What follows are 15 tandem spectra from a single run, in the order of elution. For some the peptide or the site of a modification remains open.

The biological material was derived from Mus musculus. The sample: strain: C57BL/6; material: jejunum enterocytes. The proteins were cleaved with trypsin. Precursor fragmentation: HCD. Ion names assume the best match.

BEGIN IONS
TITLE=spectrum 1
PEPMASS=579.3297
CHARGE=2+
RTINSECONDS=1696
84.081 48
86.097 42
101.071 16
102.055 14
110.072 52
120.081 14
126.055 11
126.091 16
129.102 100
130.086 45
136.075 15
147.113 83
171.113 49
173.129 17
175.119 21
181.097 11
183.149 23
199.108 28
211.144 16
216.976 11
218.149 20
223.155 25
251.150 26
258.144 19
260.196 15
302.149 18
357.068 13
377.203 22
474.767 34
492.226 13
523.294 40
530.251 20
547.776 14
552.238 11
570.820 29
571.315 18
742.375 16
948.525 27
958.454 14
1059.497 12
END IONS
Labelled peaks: no assignments
Suggested sequence: no peptide assigned

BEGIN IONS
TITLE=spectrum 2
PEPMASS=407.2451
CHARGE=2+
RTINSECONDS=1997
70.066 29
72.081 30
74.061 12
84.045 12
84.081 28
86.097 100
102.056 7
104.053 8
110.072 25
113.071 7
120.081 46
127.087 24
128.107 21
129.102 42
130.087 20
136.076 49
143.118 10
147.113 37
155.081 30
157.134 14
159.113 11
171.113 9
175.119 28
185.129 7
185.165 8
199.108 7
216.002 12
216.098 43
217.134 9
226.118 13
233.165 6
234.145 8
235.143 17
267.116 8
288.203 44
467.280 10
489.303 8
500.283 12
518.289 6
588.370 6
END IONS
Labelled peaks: a1 (70.066), imm V (72.081), imm K-NH3 (84.081), imm L/I (86.097), a2 (127.087), y1-H2O (129.102), y1-NH3 (130.087), y1 (147.113), b2 (155.081), b3 (226.118), y5 (489.303), y6 (588.370)
Suggested sequence: (+26.02)-AGAVSALAK
Certainty: 0.80

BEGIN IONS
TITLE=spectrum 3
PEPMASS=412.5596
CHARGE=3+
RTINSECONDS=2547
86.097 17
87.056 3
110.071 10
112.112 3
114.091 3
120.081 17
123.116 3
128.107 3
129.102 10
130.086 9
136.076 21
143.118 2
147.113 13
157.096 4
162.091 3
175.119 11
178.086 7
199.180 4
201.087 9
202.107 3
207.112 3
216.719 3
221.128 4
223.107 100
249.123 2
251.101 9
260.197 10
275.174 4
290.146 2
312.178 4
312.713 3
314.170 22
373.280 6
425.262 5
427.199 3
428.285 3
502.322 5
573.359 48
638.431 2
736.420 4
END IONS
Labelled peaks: no assignments
Suggested sequence: no confident match

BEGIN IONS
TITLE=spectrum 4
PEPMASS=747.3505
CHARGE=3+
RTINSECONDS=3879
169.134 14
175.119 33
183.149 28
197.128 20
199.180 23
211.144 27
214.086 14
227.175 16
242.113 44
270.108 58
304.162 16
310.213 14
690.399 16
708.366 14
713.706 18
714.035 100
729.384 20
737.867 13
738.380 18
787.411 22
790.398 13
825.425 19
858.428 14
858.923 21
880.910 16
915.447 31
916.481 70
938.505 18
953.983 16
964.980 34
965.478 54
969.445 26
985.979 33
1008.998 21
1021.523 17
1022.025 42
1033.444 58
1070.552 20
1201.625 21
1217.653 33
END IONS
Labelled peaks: a2 (242.113), b2 (270.108), y15^2 (880.910), y17-CH4SO^2 (953.983), y9-CH4SO (969.445), y17^2 (985.979), y9 (1033.444)
Suggested sequence: (+26.02)-ENPLVNYTHLPTAM(+15.99)MDHSK
Certainty: 0.15
Close rivals: (+26.02)-ENPLVNYTHLPTAMM(+15.99)DHSK [0.15]

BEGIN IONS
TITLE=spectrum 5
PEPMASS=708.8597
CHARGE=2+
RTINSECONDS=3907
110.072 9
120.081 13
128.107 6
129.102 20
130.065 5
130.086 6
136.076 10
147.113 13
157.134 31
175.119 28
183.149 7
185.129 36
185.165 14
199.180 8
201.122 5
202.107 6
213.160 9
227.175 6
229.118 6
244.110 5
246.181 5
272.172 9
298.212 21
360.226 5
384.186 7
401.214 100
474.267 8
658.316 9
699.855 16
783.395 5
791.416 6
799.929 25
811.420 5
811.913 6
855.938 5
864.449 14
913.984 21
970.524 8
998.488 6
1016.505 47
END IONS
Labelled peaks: no assignments
Suggested sequence: unassigned

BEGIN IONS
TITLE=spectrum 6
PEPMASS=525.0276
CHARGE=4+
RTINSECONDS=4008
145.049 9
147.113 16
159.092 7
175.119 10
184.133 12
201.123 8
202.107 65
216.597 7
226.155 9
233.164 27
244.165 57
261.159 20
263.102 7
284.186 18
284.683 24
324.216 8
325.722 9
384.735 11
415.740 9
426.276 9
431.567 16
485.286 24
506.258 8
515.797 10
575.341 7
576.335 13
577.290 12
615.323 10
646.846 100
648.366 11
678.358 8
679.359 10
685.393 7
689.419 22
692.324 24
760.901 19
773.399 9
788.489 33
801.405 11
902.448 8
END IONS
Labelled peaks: y1 (147.113), y2-H2O (226.155), y2 (244.165), b6^2 (415.740), b10^3 (431.567), y4 (506.258), b8^2 (515.797), b10^2 (646.846), y6 (692.324), b12^2 (760.901)
Suggested sequence: (+42.01)-RQRPIHLSFDIDAFDPK
Certainty: 0.70

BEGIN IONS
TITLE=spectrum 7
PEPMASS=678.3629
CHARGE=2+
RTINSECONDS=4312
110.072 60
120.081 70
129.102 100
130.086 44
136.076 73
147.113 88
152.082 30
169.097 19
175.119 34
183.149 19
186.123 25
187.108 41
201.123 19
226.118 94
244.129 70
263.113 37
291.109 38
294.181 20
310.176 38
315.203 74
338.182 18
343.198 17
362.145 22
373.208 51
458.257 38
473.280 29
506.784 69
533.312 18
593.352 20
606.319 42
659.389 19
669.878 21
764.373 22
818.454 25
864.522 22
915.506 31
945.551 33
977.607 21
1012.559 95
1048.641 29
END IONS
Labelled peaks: no assignments
Suggested sequence: unassigned

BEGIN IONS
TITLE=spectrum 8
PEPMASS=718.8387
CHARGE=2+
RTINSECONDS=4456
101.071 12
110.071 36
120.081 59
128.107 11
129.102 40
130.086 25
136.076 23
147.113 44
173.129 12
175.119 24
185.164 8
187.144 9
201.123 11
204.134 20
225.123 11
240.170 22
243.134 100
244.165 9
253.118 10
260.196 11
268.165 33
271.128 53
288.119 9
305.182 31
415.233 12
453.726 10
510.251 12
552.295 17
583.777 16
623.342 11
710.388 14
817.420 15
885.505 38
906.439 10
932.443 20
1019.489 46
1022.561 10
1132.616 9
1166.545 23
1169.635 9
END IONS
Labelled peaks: imm H (110.071), imm F (120.081), y1-H2O (129.102), y1-NH3 (130.086), y1 (147.113), a2 (243.134), b2-H2O (253.118), y2 (260.196), b2 (271.128), y10^2 (583.777), y5 (623.342), y7 (817.420), y8 (932.443), y10 (1166.545)
Suggested sequence: (+42.01)-DLFSDGHSEFLK
Certainty: 0.75

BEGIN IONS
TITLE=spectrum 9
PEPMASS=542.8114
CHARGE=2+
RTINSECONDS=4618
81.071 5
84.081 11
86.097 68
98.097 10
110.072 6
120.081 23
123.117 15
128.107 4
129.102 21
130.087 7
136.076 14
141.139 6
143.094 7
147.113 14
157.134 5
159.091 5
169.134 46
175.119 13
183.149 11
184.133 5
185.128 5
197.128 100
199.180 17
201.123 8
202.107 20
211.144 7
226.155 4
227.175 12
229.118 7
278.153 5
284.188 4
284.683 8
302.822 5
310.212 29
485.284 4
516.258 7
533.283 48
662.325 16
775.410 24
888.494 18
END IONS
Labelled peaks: imm L/I (86.097), a1 (98.097), imm F (120.081), int AI-CO (157.134), a2 (169.134), y1 (175.119), int AI (185.128), b2 (197.128), int II-CO (199.180), int II (227.175), b3 (310.212), y5-NH3 (516.258), y5 (533.283), y6 (662.325), y7 (775.410), y8 (888.494)
Suggested sequence: (+26.02)-VAIIEPGGFR
Certainty: 0.85
Matched intensity: 68%

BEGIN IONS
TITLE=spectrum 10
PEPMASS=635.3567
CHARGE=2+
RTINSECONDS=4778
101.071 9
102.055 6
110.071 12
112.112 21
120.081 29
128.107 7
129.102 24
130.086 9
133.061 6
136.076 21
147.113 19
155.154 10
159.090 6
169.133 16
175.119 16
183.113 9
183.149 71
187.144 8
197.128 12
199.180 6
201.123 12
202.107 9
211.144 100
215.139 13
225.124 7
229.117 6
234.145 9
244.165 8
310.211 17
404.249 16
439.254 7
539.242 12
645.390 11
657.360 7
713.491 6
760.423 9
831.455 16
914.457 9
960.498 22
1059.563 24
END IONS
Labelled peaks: imm Q (101.071), imm E (102.055), a1 (112.112), y1-H2O (129.102), y1-NH3 (130.086), y1 (147.113), int LS-H2O (183.113), a2 (183.149), int LS (201.123), b2 (211.144), int VE (229.117), y2 (234.145), b3 (310.211), y4 (404.249), b4 (439.254), y6 (645.390), y7 (760.423), y8 (831.455), y9 (960.498), y10 (1059.563)
Suggested sequence: (+26.02)-IAVEADLQGLSK
Certainty: 0.85
Matched intensity: 65%

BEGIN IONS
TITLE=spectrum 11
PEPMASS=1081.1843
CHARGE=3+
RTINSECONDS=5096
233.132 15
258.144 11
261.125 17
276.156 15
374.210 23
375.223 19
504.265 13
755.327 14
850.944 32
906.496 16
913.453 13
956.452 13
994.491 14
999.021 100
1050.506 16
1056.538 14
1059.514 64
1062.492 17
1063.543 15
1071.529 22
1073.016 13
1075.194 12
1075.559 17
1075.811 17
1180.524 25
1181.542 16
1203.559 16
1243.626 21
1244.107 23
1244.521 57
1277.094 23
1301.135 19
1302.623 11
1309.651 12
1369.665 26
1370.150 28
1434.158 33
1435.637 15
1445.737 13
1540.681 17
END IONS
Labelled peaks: a2 (233.132), y2-H2O (258.144), b2 (261.125), y2 (276.156), b3 (374.210), y3 (375.223), y4 (504.265), b6 (755.327), y15^2 (850.944), y8 (906.496), y25^3 (956.452), y18^2 (999.021), y19^2 (1056.538), p-NH3^3 (1075.194), b10-CH4SO (1180.524), b21^2 (1203.559), y22^2 (1243.626), b10 (1244.521), b22^2 (1277.094), y23^2 (1301.135), y24^2 (1369.665), y25^2 (1434.158), b13 (1540.681)
Suggested sequence: M(+15.99)LIEHDSTWDPAQPPRDLTDAFLAEVEK isolated at M+1
Certainty: 0.90
Formula: C143H218N36O48S | Matched intensity: 63%

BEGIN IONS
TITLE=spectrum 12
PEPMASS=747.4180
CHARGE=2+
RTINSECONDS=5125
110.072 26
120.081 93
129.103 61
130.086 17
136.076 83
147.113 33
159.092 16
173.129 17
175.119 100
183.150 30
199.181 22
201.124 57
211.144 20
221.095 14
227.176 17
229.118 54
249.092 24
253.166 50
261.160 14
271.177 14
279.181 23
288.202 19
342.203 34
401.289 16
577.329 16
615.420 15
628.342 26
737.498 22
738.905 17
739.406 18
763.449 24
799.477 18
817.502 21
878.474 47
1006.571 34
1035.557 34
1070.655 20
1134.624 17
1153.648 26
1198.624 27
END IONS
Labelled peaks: imm F (120.081), imm Y (136.076), y1 (175.119), y2-NH3 (271.177), b2-NH3 (279.181), y2 (288.202), y3 (401.289), p-NH3^2 (738.905), p-NH3^2+i (739.406), y8 (1035.557), y9 (1198.624)
Suggested sequence: (+26.02)-IRYPENFFLLR
Certainty: 0.85
Matched intensity: 36%

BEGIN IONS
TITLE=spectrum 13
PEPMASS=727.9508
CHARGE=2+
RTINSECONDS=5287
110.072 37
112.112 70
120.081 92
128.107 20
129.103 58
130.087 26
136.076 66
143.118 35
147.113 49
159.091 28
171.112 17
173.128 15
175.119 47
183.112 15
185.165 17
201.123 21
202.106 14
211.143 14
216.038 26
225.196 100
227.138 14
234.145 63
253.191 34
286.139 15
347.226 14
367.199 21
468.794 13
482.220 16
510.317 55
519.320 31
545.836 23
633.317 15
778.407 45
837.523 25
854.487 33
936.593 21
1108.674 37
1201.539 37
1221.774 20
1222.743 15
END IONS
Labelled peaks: no assignments
Suggested sequence: unassigned

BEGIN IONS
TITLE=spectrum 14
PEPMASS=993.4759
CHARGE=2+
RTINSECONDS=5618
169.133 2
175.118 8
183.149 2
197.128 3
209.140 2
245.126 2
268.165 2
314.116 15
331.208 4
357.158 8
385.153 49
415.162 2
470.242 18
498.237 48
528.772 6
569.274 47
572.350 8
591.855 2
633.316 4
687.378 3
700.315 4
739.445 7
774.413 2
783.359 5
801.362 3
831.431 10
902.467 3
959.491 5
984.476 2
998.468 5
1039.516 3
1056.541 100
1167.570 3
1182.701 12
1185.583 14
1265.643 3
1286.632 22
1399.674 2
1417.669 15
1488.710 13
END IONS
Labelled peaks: y1 (175.118), b3 (314.116), y3 (331.208), a4 (357.158), b4 (385.153), a5 (470.242), b5 (498.237), y11^2 (528.772), b6 (569.274), y5 (572.350), y6 (687.378), b7 (700.315), y7 (774.413), b8-H2O (783.359), b8 (801.362), y8 (831.431), y9 (902.467), y10 (959.491), p-H2O^2 (984.476), y11-NH3 (1039.516), y11 (1056.541), y12-H2O (1167.570), y12 (1185.583), y13 (1286.632), y14 (1417.669), y15 (1488.710)
Suggested sequence: C(+39.99)IGAIAMTEPGAGSDLQGVR
Certainty: 0.70

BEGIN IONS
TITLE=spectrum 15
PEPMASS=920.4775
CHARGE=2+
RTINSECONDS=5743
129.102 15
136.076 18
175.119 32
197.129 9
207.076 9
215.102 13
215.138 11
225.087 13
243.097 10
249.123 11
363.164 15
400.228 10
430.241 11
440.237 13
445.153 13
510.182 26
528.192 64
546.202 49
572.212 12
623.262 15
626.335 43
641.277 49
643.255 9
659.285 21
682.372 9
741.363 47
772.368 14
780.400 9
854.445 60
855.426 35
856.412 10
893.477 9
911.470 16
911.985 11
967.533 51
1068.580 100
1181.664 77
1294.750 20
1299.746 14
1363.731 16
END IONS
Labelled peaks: y1 (175.119), int TL-H2O (197.129), a2 (215.102), int TL (215.138), b2-H2O (225.087), b2 (243.097), y3 (440.237), b4 (445.153), b5-H2O (528.192), b5 (546.202), y5 (626.335), b6-H2O (641.277), b6 (659.285), y6 (741.363), b7 (772.368), y7 (854.445), p-H2O^2 (911.470), y8 (967.533), y9 (1068.580), y10 (1181.664), y11 (1294.750)
Suggested sequence: (+42.01)-EASDTLLTLLDSVQHR
Certainty: 0.85
Formula: C78H130N22O29 | Matched intensity: 73%